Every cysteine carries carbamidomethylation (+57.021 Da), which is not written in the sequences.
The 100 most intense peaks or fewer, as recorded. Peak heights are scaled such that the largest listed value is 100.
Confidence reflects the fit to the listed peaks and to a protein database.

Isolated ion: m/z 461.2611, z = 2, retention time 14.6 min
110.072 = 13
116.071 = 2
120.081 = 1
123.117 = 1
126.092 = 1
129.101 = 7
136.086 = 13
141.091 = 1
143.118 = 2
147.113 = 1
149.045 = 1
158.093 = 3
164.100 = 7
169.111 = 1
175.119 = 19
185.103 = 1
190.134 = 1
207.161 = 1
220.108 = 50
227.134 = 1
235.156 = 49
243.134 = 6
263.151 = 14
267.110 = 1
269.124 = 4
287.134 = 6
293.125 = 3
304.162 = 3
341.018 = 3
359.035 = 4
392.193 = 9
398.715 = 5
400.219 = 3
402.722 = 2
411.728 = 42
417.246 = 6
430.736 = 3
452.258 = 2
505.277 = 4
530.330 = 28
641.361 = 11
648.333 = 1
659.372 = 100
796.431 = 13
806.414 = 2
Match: [Delta:H(2)C(2)]-VHELIER - probable
Modifications: an acetaldehyde adduct on the N-terminus | Taxon: Homo sapiens | Observed mass: 920.508 Da
Annotation:
ion	m/z
imm(H)	110.072
b1	126.092
y1-17	158.093
y1	175.119
a2	235.156
EL internal	243.134
b2	263.151
HE internal	267.110
y2-17	287.134
y2	304.162
b3	392.193
y6^2+	398.715
y3-17	400.219
y3	417.246
precursor-18^2+	452.258
b4	505.277
y4	530.330
y5-18	641.361
y5	659.372
y6	796.431

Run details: Taxon: Homo sapiens. Conditions of this sample: material: amniotic fluid. The peptides result from digestion with trypsin. Instrument = Orbitrap Exploris 480.